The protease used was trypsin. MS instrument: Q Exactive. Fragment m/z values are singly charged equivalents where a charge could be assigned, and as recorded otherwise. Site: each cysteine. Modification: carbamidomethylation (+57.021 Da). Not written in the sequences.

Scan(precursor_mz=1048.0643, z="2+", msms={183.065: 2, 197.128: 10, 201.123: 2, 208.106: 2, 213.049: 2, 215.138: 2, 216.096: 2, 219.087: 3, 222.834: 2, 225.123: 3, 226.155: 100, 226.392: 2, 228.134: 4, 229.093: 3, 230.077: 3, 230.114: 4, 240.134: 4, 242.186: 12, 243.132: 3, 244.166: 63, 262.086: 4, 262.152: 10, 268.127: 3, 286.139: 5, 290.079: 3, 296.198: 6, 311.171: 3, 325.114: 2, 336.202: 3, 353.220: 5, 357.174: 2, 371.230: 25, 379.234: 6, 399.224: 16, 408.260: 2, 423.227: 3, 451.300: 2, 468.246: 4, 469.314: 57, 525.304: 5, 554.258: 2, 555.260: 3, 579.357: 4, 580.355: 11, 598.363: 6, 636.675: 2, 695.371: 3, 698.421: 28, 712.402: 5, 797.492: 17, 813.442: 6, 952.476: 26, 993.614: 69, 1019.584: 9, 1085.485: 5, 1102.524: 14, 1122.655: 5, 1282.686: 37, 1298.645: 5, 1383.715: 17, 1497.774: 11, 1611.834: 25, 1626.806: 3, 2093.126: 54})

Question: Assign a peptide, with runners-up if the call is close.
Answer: IKELNNTCEPVVTQPKPK
Confidence: very strong, 99%

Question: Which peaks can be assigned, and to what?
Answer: 244.166 y2; 469.314 y4; 698.421 y6; 797.492 y7; 993.614 y9; 1122.655 y10; 1282.686 y11; 1497.774 y13; 1611.834 y14; 242.186 b2; 371.230 b3; 598.363 b5; 712.402 b6; 813.442 b7; 1102.524 b9; 1298.645 b11; 1626.806 b14; 226.155 y2-H2O; 353.220 b3-H2O; 695.371 b6-NH3; 1085.485 b9-NH3; 197.128 internal-PV; 201.123 internal-VT; 228.134 internal-LN; 229.093 internal-NN; 230.114 internal-TQ; 262.086 internal-TC; 296.198 internal-PVV; 525.304 internal-PVVTQ